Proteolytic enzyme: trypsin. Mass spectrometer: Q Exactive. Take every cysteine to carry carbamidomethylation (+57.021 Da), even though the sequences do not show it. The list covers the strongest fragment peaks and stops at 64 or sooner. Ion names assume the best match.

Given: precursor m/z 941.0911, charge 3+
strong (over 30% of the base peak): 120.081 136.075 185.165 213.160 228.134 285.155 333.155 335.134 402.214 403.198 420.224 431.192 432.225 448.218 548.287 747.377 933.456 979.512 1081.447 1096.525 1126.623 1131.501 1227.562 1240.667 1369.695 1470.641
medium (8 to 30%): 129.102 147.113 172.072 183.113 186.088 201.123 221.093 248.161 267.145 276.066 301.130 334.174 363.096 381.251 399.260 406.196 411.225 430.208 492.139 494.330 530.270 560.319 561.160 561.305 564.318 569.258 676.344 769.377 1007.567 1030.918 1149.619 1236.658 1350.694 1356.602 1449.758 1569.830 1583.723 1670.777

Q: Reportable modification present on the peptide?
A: No reportable modification.

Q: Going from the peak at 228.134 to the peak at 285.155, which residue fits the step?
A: With a residue mass of 57.021, glycine (G) matches the gap of 57.021.

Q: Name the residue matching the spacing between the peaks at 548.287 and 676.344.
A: The separation is 128.057, consistent with glutamine (Q) at residue mass 128.059.

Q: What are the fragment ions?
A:
147.113: y1 +K
248.161: y2 +T
411.225: y3 +Y
548.287: y4 +H
676.344: y5 +Q
747.377: y6 +A
933.456: y7 +W
1096.525: y8 +Y
1227.562: y9 +M
1356.602: y10 +E
1470.641: y11 +N
1583.723: y12 +L
1670.777: y13 +S
1030.918: y16++ +DCD
1081.447: y17++ +T
228.134: b2 +LN
285.155: b3 +G
448.218: b4 +Y
561.305: b5 +I
129.102: y1-H2O
530.270: y4-H2O
267.145: b3-H2O
430.208: b4-H2O
431.192: b4-NH3
420.224: a4
172.072: internal-NG
183.113: internal-VT-H2O
185.165: internal-IV-CO
201.123: internal-VT
213.160: internal-IV
221.093: internal-GY
276.066: internal-DC
301.130: internal-HY
334.174: internal-GYI
335.134: internal-NGY
363.096: internal-CDS
492.139: internal-TDCD
136.075: imm(Y)

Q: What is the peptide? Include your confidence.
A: {"LNGYIVTDCDSLNEMYWAQHYTK": "99%"}

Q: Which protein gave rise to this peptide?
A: Fibronectin type III-like domain-containing protein (LOC543515, A0A3Q7EQN7), residues 300 to 322; the same sequence is also encoded elsewhere (other genes: 1).

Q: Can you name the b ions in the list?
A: b2, b3, b4 and b5.